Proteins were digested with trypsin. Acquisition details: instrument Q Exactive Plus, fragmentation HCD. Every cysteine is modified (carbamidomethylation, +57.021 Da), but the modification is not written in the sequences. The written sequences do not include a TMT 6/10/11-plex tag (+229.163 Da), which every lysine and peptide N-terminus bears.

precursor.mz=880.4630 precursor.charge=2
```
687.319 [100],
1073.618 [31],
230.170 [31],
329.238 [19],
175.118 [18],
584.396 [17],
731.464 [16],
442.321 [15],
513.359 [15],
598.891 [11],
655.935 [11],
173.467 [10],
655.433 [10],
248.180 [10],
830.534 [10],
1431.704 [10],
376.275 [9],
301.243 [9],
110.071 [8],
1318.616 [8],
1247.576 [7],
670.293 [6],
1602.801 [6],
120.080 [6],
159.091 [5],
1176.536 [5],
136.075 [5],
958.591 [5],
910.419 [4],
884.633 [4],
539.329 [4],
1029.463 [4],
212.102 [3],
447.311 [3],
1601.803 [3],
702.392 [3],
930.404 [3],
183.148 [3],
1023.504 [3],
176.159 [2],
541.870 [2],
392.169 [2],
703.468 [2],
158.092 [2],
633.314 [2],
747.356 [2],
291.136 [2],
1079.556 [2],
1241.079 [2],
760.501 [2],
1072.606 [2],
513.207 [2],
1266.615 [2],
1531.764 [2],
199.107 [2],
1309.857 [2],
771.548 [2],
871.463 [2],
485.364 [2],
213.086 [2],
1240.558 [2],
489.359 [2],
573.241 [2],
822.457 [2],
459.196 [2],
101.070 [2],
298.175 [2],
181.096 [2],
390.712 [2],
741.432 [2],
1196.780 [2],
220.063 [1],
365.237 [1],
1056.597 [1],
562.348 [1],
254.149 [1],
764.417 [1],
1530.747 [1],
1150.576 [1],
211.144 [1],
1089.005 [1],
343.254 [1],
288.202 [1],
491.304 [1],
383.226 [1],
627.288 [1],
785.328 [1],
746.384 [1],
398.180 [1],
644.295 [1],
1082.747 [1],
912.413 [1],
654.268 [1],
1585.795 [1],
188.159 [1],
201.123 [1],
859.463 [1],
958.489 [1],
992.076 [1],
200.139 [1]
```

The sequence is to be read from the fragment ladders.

Precursor m/z 880.4630 at 2+ works out to 1758.911 Da neutral mass.

The y series is read from the C-terminus and starts from water plus a proton (19.018):
y1 175.118: +156.100 = R
y ion 687.319: +512.201 = an unread stretch
y ion 930.404: +243.085 = possibly D + Q, or E + N, or G + W
y ion 1176.536: +246.132 = possibly F + V
y ion 1247.576: +71.040 = A
y ion 1318.616: +71.040 = A
y ion 1431.704: +113.088 = L/I
How far from the last y ion to MH+? 328.21 = V with the terminal +229.16

Starting from a proton (1.007), the b series reads from the N-terminus:
b1 329.238: +328.231 = V with the terminal +229.16
b2 442.321: +113.083 = L/I
b3 513.359: +71.038 = A
b4 584.396: +71.037 = A
b5 731.464: +147.068 = F
b6 830.534: +99.070 = V
b7 958.591: +128.057 = Q
b8 1073.618: +115.027 = D

The steps fix VLAAFVQD[512.201 Da]R, where a mass stands for residues that they leave open. L is written for L/I.

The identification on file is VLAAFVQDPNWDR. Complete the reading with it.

The gap of 512.201 is PNWD, calculated 512.202.
Its calculated mass is 1758.926 Da, and the precursor gives 1758.911.

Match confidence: 90%
Assignments: 687.319 -> y5; 1073.618 -> b8; 230.170 -> whole tag; 329.238 -> b1; 175.118 -> y1; 584.396 -> b4; 731.464 -> b5; 442.321 -> b2; 513.359 -> b3; 830.534 -> b6; 1431.704 -> y12; 301.243 -> a1; 1318.616 -> y11; 1247.576 -> y10; 670.293 -> y5-NH3; 120.080 -> imm(F); 159.091 -> imm(W); 1176.536 -> y9; 958.591 -> b7; 212.102 -> int PN; 930.404 -> y7; 703.468 -> a5; 158.092 -> y1-NH3; 513.207 -> int DPNW; 871.463 -> precursor-H2O++; 485.364 -> a3; 213.086 -> int DP; 573.241 -> y4-NH3; 459.196 -> y3-NH3; 101.070 -> imm(Q); 1056.597 -> b8-NH3; 398.180 -> int PNW